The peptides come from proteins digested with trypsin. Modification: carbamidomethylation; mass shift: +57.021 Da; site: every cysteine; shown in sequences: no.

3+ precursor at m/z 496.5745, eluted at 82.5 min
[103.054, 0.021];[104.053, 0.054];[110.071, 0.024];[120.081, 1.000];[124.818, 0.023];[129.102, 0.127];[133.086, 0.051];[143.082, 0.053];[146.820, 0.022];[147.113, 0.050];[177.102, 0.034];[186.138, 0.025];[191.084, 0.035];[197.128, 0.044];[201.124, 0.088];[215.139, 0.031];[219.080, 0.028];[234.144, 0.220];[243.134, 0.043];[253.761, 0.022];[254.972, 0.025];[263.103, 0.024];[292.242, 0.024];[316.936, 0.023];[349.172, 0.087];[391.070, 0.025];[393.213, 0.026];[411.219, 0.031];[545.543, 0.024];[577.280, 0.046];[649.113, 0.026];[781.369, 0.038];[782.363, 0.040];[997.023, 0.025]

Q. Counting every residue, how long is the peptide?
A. It has 13 residues.

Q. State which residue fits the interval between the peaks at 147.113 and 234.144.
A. The spacing comes out at 87.031. That corresponds to serine (S), residue mass 87.032.

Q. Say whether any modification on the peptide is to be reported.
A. No modifications to list.

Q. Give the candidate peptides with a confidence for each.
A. ELVSMFGFDIDSK
Conf.: 99%

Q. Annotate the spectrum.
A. y1 147.113, y2 234.144, y3 349.172, y5 577.280, y7 781.369, b2 243.134, y1-18 129.102, b4-18 411.219, a2 215.139, int(SM-28) 191.084, int(SM) 219.080, int(FD) 263.103, immonium M 104.053, immonium F 120.081

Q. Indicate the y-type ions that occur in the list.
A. y1, y2, y3, y5 and y7.

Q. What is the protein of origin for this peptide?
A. Oligoendopeptidase F, plasmid (pepF1, A0AAD1DBB7, Helicobacter pylori), residues 540 to 552; it is shared, with other genes numbering 34.

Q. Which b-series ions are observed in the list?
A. b2.

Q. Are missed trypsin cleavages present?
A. Count: 0.